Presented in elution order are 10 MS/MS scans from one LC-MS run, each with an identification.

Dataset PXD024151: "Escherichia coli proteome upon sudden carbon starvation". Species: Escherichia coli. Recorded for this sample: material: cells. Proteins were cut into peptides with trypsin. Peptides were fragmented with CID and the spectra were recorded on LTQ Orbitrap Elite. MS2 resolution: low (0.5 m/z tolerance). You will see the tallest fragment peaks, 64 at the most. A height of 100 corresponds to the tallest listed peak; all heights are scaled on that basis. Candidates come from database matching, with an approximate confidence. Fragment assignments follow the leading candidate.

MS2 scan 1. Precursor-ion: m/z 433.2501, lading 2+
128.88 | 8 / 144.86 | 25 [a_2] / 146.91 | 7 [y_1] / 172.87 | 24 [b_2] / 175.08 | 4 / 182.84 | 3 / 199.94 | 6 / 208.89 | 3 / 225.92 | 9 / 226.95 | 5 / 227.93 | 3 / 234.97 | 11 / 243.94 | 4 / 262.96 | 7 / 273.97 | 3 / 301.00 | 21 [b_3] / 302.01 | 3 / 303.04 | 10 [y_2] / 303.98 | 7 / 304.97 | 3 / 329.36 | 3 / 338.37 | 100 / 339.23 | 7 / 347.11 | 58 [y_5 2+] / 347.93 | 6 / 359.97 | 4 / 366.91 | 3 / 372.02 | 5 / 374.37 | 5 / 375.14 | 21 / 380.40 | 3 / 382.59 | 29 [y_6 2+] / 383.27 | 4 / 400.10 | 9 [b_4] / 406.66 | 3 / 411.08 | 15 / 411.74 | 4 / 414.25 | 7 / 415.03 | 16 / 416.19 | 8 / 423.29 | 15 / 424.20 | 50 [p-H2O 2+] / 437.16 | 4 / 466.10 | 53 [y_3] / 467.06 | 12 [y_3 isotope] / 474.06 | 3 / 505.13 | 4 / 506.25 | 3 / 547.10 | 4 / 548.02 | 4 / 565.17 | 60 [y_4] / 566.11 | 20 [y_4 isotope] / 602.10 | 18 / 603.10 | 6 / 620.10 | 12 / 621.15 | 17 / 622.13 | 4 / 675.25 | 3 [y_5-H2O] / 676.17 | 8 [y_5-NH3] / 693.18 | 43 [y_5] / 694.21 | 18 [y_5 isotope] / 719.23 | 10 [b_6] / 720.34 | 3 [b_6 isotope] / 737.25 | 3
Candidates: {"TAQVYRK": "99%"}
Formula: C38H64N12O11; Matched intensity: 54%; Bond coverage: 6 of 6; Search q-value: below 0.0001

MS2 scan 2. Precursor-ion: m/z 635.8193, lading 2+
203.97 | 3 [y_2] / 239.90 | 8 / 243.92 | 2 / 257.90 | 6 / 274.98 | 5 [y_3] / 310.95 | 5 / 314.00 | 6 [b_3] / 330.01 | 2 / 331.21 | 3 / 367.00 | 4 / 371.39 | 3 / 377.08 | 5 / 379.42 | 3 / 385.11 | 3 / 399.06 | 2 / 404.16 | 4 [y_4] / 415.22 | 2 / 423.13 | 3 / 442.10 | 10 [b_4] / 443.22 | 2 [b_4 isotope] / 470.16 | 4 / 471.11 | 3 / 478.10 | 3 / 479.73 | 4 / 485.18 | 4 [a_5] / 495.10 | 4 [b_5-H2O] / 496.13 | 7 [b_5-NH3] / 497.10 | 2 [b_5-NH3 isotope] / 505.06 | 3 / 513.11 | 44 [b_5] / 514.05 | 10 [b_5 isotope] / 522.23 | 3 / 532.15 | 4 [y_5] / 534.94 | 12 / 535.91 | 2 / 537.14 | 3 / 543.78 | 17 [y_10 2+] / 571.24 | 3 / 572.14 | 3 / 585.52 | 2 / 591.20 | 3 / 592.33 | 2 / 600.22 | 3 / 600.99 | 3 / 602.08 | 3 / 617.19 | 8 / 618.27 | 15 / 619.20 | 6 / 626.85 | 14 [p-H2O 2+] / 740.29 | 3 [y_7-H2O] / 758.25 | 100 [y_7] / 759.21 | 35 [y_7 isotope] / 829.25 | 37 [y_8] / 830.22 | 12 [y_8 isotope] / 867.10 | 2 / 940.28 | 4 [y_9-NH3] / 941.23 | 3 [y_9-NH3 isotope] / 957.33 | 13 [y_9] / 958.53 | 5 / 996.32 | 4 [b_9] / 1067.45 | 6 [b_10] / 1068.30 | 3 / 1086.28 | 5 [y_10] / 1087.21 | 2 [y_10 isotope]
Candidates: {"ALEQAPEQEAGK": "99%"}
Formula: C53H87N15O21; Matched intensity: 71%; Bond coverage: 8 of 11; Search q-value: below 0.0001

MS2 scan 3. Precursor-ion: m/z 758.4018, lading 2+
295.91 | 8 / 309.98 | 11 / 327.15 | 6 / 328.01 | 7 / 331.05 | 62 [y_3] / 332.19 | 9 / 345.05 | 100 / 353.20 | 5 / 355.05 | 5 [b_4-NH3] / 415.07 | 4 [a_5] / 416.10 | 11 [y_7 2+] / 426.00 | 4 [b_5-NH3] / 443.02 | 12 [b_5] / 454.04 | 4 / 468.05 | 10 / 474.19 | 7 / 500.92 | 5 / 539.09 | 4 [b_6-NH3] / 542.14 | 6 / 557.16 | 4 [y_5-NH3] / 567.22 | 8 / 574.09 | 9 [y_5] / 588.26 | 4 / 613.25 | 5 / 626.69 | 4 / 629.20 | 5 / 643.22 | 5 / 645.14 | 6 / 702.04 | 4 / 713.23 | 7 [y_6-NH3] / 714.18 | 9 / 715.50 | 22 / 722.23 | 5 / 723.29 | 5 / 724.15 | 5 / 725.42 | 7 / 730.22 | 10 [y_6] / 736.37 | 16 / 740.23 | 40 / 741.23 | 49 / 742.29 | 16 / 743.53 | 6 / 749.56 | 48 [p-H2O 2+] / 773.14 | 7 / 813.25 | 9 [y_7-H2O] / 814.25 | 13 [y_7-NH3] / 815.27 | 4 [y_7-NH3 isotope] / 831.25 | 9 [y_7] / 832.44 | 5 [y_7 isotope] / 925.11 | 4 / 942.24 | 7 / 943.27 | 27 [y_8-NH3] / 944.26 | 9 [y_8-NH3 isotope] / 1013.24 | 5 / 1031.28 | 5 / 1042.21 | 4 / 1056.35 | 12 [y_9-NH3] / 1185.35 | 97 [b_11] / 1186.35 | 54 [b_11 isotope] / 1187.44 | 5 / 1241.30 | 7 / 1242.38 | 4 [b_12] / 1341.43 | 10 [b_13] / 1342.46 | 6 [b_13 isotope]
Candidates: {"SAVNAIETRQDGVR": "99%"}
Formula: C61H106N22O23; Matched intensity: 50%; Bond coverage: 7 of 13; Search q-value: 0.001

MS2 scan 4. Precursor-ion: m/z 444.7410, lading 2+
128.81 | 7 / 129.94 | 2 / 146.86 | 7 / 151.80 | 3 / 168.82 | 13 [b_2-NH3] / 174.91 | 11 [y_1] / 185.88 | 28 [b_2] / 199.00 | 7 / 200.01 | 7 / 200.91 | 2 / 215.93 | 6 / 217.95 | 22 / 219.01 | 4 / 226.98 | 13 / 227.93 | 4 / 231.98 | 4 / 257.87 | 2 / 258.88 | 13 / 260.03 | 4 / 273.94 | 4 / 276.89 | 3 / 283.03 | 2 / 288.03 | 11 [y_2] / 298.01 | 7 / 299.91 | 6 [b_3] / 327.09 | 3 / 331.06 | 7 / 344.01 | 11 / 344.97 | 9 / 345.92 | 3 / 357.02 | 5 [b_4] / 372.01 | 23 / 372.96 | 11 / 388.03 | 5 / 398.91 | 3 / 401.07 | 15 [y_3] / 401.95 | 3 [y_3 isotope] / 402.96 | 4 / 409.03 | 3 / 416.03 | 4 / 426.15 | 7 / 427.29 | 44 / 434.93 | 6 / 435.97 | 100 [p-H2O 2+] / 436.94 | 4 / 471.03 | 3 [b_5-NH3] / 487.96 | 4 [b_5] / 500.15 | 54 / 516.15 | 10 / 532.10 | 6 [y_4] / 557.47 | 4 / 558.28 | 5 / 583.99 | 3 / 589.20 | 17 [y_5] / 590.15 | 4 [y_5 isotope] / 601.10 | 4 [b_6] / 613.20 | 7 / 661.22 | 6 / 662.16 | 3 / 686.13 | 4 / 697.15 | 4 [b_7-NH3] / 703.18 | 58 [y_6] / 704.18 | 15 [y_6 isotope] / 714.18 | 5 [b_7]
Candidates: {"GQNGMLLR": "99%"}
Formula: C36H65N13O11S; Matched intensity: 46%; Bond coverage: 6 of 7; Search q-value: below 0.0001

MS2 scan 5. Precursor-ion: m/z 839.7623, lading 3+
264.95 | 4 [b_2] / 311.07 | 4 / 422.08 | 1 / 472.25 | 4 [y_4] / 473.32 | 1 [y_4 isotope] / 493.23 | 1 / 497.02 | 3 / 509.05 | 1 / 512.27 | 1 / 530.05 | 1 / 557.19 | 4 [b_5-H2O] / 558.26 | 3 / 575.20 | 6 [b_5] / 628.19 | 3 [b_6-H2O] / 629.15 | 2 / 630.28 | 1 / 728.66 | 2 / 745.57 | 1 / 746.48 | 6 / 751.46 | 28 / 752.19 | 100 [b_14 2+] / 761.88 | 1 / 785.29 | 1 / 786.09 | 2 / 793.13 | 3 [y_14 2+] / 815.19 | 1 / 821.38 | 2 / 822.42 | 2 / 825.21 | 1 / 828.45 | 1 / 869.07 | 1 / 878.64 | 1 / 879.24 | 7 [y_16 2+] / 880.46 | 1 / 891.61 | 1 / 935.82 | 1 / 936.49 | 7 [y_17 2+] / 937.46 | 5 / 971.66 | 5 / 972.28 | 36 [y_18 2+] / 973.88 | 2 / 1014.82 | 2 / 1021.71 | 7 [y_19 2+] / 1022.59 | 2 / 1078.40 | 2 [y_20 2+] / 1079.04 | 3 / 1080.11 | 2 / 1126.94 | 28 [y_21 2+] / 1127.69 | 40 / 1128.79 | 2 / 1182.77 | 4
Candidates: {"YTPNVADATEAQIQQATKDSIPR": "90%"}
Formula: C107H173N31O39; Matched intensity: 60%; Bond coverage: 9 of 22; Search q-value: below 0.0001

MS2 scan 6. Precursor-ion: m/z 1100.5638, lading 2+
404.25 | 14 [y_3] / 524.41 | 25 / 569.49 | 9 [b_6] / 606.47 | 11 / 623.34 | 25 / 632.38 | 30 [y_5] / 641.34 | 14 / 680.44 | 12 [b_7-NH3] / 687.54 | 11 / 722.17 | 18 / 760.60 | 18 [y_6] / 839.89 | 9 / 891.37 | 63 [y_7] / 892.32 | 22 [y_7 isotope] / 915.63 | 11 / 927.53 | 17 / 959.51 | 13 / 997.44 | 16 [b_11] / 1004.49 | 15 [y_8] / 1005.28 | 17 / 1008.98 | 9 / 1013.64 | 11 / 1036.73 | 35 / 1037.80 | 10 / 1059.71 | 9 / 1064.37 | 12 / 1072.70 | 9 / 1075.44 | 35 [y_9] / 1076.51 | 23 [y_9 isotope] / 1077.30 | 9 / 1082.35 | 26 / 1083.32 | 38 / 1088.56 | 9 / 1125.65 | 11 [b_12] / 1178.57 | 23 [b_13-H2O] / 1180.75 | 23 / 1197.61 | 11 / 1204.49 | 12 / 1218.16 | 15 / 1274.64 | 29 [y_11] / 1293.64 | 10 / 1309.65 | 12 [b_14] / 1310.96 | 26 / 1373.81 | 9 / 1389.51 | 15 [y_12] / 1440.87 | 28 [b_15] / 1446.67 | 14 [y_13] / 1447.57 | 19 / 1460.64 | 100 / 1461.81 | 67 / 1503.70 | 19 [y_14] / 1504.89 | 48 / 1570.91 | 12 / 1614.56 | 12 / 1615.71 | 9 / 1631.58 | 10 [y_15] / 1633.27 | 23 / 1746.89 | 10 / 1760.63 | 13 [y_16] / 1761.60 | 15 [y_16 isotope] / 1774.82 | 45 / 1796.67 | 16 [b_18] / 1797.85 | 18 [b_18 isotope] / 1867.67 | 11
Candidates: {"ALAALEQGGDAQAIMQDLAWK": "99%"}
Formula: C96H154N26O31S; Matched intensity: 37%; Bond coverage: 13 of 20; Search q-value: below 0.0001

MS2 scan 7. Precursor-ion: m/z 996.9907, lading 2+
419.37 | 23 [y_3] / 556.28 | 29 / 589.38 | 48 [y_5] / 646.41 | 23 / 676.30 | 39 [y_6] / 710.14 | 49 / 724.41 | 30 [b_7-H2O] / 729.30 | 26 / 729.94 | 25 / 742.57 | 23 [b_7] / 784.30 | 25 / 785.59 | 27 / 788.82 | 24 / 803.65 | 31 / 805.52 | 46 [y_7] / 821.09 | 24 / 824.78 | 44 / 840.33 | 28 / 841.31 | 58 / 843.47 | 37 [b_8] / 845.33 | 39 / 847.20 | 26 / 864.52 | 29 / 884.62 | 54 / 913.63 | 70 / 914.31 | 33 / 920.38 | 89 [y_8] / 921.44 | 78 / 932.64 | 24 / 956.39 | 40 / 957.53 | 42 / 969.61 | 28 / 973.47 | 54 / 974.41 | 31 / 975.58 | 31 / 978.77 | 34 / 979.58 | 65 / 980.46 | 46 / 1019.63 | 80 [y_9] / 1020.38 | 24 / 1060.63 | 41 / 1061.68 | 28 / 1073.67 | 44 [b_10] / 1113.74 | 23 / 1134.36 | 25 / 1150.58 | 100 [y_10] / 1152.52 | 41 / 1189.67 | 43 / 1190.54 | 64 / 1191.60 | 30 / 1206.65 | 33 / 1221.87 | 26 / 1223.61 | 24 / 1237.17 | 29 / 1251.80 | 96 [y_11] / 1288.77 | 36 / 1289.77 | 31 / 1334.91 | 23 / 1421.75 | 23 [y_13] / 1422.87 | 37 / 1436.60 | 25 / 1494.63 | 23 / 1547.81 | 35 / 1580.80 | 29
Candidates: {"DVDELGLTMVDESGLMLR": "99%"}
Formula: C83H141N21O31S2; Matched intensity: 27%; Bond coverage: 9 of 17; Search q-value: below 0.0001

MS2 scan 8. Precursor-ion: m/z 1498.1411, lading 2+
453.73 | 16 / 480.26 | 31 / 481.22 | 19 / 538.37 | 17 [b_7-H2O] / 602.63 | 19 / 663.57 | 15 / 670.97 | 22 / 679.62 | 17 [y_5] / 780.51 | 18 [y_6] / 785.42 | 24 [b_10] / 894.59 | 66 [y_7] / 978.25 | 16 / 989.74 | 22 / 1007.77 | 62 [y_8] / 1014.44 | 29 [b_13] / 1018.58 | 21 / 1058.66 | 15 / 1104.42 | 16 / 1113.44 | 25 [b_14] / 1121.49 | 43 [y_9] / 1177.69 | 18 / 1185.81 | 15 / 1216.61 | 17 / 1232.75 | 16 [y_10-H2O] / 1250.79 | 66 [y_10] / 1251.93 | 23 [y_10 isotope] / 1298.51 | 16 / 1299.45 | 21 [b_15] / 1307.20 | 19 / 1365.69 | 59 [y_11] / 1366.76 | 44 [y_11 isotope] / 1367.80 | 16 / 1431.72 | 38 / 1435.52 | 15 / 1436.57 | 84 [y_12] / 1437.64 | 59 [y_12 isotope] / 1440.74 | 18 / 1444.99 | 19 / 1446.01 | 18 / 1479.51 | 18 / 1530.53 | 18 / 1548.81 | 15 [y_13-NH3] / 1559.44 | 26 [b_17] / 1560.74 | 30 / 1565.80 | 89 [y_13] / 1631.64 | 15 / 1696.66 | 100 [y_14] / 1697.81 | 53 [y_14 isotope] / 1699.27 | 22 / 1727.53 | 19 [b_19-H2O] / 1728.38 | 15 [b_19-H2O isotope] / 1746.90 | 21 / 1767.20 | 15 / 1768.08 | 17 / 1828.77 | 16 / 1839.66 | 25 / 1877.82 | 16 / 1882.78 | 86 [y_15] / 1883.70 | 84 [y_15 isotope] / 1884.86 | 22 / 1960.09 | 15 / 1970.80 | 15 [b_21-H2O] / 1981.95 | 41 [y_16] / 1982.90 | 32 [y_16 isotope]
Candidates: {"GGPDGGDGGDGGDVWMEADENLNTLIDYR": "99%"}
Formula: C124H183N35O50S; Matched intensity: 65%; Bond coverage: 13 of 28; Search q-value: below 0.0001

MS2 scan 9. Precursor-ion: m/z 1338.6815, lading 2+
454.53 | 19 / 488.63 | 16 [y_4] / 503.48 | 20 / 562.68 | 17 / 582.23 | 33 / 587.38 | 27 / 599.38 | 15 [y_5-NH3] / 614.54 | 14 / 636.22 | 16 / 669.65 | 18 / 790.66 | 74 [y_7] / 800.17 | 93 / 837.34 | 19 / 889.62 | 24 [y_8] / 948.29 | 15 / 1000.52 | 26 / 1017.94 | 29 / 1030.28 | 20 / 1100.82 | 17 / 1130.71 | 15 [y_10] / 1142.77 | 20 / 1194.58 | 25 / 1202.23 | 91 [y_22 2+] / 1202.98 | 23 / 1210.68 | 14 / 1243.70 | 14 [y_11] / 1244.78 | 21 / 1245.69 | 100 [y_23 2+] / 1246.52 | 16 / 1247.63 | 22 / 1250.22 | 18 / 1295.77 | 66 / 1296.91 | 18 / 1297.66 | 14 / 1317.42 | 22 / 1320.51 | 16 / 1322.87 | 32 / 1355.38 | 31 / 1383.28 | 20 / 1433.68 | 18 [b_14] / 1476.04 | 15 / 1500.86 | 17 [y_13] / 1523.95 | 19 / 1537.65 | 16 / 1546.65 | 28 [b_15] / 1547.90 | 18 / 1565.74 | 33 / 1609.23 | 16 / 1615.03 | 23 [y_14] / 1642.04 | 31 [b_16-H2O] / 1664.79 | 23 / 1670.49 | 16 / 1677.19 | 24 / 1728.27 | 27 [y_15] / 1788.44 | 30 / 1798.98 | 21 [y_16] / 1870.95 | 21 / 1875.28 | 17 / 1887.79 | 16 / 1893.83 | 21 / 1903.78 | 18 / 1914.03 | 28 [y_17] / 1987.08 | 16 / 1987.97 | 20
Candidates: {"SVSPGM[Oxidation]STDALNQEILQVSSQLLDK": "98%"}
Formula: C112H190N30O43S; Matched intensity: 33%; Bond coverage: 12 of 24; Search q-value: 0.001

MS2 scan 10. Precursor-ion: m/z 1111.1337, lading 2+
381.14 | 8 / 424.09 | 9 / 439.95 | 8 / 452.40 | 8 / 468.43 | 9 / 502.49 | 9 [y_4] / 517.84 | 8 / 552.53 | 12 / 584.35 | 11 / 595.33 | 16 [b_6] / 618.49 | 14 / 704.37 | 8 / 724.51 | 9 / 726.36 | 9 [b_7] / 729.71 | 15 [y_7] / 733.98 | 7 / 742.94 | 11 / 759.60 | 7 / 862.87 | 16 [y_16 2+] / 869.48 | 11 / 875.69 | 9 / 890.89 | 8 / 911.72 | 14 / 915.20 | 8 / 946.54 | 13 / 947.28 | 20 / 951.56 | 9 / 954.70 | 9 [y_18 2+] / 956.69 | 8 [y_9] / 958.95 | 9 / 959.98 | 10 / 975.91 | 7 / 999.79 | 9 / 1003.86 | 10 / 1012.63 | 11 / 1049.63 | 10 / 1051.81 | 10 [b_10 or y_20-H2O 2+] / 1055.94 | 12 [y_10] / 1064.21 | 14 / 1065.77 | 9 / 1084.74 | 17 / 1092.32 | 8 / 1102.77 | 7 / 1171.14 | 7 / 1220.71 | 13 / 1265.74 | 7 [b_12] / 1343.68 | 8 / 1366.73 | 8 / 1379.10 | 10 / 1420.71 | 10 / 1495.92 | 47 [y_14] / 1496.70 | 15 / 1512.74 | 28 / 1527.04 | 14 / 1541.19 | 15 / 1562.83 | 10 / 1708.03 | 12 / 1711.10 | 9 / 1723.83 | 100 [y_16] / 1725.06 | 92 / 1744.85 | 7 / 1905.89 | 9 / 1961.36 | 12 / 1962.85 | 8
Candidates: {"TVLALPMPEVDVLNGGLEILK": "99%"}
Formula: C101H173N23O30S; Matched intensity: 29%; Bond coverage: 8 of 20; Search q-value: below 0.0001